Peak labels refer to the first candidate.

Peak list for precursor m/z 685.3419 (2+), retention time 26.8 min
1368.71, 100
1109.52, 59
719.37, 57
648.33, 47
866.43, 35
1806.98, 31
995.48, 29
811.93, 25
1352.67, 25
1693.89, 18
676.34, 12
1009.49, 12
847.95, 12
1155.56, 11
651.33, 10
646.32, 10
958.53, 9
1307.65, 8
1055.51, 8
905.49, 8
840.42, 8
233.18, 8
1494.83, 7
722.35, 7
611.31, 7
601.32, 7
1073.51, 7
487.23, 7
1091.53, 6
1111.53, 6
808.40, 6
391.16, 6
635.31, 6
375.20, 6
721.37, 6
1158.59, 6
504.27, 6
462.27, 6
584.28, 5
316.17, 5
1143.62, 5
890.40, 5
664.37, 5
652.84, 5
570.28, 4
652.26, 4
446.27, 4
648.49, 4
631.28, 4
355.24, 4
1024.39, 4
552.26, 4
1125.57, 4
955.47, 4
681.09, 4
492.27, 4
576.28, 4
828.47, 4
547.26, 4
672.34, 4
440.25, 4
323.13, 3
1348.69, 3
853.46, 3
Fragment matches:
y4: 462.27
y6: 648.33
y7: 719.37
y8: 866.43
y9: 995.48
y10: 1109.52
b6: 722.35
b8-H2O: 890.40
parent-H2O 2+: 676.34
int NEF: 391.16
Putative peptide: FLNEFAGESVTR
How sure: high, 99%
Other contenders: -
Calculated monoisotopic mass: 1368.6674 Da
Precursor mass error: +1.4 ppm
Explained intensity: 35%

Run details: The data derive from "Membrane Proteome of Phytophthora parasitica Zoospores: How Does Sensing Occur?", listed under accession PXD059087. Biological source: Phytophthora nicotianae. Conditions of this sample: material: zoospore flagella membrane fraction; time: zoospore stage; medium: V8 liquid medium, then 2% water agar for 7 days, zoospores released in water; extract: membrane-enriched (Mem-PER), SDS-PAGE gel band in-gel tryptic digest. Digestion enzyme: trypsin. The spectra were recorded on timsTOF Pro.